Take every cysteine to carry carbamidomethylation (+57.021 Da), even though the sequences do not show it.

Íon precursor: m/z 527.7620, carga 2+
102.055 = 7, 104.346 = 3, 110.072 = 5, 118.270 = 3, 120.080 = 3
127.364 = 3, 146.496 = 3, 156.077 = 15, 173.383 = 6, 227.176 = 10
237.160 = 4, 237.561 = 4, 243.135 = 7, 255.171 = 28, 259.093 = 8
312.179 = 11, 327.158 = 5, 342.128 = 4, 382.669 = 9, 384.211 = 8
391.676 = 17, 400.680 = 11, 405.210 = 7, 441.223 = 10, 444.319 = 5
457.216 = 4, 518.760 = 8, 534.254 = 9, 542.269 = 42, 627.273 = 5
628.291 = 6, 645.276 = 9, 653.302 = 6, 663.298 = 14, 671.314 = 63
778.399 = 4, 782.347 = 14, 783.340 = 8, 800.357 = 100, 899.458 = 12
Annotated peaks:
* 102.055 = imm E
* 110.072 = imm H
* 156.077 = y1+
* 227.176 = a2+
* 237.160 = b2-H2O+
* 243.135 = int IE
* 255.171 = b2+
* 259.093 = int EE
* 312.179 = y2+
* 327.158 = y5-H2O++
* 384.211 = b3+
* 391.676 = y6-H2O++
* 400.680 = y6++
* 441.223 = y3+
* 457.216 = y7++
* 518.760 = precursor-H2O++
* 542.269 = y4+
* 653.302 = y5-H2O+
* 671.314 = y5+
* 782.347 = y6-H2O+
* 783.340 = y6-NH3+
* 800.357 = y6+
* 899.458 = b7+
Rank 1: [Formyl]-LIEETERH
Assignment confidence: fairly high, 85%
Theoretical neutral mass: 1053.5091 Da
Precursor error: +0.3 ppm
Explained intensity: 81%
Protein: Integration host factor-like helix-two turn-helix domain-containing protein (FEAC_19520, A0A0D8FVS0)
Location: 99-106
Stretches of unproven order: none

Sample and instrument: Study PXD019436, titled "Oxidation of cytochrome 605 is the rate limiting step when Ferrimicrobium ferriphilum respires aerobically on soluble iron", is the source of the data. Biological source: Ferrimicrobium acidiphilum DSM 19497. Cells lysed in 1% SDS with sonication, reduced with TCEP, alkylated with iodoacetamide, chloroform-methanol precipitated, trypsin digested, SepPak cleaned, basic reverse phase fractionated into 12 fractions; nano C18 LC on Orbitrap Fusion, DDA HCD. Sample details: strain: DSM 19497; material: cells. Proteins were cut into peptides with trypsin. The peptide ions were fragmented by HCD; the mass spectrometer was Orbitrap Fusion.